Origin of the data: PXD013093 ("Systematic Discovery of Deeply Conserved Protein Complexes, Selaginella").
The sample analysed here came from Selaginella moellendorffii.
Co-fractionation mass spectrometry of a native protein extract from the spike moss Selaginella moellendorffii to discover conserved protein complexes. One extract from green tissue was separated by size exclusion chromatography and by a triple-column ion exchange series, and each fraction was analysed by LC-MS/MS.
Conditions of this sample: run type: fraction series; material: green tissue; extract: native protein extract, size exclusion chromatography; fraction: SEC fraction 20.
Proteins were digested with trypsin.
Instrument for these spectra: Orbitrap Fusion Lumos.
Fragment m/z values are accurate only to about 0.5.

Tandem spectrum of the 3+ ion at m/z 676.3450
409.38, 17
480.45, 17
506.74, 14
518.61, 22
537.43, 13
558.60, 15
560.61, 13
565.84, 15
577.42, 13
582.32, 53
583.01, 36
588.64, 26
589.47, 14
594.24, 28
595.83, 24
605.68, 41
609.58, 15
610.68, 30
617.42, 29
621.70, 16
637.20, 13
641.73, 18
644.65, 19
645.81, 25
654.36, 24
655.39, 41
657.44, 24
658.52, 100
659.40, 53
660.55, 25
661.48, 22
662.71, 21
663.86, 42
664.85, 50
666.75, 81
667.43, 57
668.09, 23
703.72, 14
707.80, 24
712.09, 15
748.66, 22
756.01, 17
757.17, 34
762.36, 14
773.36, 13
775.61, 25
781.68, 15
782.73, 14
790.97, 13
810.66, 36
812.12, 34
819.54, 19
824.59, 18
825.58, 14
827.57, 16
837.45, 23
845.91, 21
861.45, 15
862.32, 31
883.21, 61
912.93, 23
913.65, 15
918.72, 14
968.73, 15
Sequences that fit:
1) YVPETLMTALADLEAAYR	90%
Modified residues: none
Matched intensity: 9%
Bond coverage: 5 of 17
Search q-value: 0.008
Residues the ladder does not order: Y1-V2, P3-L10, D12-E14, A16-R18
Assigned peaks: 409.38 is y3; 480.45 is y4; 560.61 is b10++; 595.83 is b11++; 837.45 is y7; 883.21 is y16++